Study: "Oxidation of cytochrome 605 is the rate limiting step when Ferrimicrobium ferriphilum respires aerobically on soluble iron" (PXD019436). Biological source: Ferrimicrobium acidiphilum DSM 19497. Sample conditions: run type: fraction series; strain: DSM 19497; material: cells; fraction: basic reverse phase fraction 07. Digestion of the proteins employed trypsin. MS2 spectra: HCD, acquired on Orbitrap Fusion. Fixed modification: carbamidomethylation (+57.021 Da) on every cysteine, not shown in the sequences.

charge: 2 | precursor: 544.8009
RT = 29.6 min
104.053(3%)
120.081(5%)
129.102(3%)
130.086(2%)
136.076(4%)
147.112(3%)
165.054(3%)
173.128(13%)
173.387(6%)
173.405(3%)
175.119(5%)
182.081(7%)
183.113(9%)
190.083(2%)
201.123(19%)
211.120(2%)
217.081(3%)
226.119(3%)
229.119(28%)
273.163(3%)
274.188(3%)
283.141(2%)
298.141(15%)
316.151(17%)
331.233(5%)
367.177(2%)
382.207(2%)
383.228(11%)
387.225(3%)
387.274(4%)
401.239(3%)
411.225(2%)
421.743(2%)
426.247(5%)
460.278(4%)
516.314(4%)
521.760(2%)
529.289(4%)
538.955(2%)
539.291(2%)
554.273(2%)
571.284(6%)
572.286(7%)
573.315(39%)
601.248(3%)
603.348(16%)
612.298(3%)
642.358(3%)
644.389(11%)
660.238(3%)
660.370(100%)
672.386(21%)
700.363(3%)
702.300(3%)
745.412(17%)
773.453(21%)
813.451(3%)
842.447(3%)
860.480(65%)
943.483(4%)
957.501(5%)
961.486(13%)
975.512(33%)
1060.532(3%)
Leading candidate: LDSLGSELVR
Est. probability: 99%
Theoretical neutral mass: 1087.5873 Da | Cleavages seen: 9 of 9 | Precursor neutral mass: 1087.587 Da
Fragment ions: 175.12 -> y_1+, 201.12 -> a_2+, 217.08 -> internal-SE, 229.12 -> b_2+, 274.19 -> y_2+, 298.14 -> b_3-H2O+, 316.15 -> b_3+, 387.23 -> y_7++, 387.27 -> y_3+, 411.23 -> b_4-H2O+, 421.74 -> y_8-H2O++, 516.31 -> y_4+, 603.35 -> y_5+, 642.36 -> y_6-H2O+, 660.37 -> y_6+, 773.45 -> y_7+, 860.48 -> y_8+, 957.50 -> y_9-H2O+, 975.51 -> y_9+